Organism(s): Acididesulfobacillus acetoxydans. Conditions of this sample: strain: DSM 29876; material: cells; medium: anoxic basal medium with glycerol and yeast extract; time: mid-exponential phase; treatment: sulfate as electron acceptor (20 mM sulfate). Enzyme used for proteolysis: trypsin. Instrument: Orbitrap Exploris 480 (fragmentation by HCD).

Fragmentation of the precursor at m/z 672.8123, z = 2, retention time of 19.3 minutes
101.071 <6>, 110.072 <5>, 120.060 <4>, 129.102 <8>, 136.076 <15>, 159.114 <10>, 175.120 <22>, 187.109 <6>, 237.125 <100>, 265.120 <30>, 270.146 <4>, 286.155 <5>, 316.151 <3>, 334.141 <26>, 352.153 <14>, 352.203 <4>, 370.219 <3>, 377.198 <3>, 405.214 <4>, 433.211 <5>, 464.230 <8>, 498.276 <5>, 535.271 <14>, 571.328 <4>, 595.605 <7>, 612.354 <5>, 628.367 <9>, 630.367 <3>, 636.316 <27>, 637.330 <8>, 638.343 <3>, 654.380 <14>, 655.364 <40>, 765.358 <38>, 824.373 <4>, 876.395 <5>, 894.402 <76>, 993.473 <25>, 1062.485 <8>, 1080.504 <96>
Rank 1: TYSVEETASAMR, secure
Mods: none
Mass error: +5.4 ppm
Share of listed intensity explained: 78%
Backbone bonds with an ion: 9 of 11
Protein match: Antitoxin (DEACI_1997, A0A8S0WZZ1)
Species: Acididesulfobacillus acetoxydans
Precursor neutral mass: 1343.610 Da
Peak annotations:
- 136.076: imm Y
- 159.114: SV-CO internal
- 175.120: y1
- 187.109: SV internal
- 237.125: a2
- 265.120: b2
- 316.151: SVE internal
- 334.141: b3-H2O
- 352.153: b3
- 377.198: y3
- 433.211: b4-H2O
- 464.230: y4
- 535.271: y5
- 636.316: y6
- 765.358: y7
- 876.395: y8-H2O
- 894.402: y8
- 993.473: y9
- 1062.485: y10-H2O
- 1080.504: y10